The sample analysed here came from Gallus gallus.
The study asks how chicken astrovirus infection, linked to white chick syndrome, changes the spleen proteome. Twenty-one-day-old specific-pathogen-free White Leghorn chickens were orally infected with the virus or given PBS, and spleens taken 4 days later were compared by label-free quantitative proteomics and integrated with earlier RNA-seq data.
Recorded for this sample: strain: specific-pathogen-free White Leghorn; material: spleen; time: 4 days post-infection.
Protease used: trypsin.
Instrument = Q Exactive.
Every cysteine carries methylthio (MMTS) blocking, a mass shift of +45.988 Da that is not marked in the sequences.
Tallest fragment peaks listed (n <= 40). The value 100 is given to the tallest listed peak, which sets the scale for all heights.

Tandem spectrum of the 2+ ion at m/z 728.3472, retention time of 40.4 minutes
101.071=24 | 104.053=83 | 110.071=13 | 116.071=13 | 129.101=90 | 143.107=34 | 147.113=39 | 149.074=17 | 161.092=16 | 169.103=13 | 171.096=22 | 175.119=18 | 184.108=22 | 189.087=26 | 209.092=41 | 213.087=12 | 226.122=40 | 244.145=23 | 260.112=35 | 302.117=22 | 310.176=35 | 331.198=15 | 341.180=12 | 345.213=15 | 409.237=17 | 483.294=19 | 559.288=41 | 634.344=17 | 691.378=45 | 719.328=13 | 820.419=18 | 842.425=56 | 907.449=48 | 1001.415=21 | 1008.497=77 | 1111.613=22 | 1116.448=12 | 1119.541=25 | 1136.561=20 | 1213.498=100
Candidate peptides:
#1 STMQTSEGPQVYK (0.90)
Modified residues: none; Formula: C61H98N16O23S; Calculated mass: 1454.6711 Da; Matched intensity: 47%; Bond coverage: 8 of 12; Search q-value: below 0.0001; Source protein: Sarcoglycan delta (SGCD, A0A8V0YKU9); Protein positions: 55-67; Organism: Gallus gallus; Order not fixed by the main ion series: S1-T2, G8-V11
Peak assignments: 101.07: Q immonium | 104.05: M immonium | 129.10: y1-H2O | 147.11: y1 | 161.09: a2 | 189.09: b2 | 302.12: b3-H2O | 310.18: y2 | 691.38: y6 | 719.33: parent-H2O++ | 820.42: y7 | 907.45: y8 | 1008.50: y9 | 1119.54: y10-NH3 | 1136.56: y10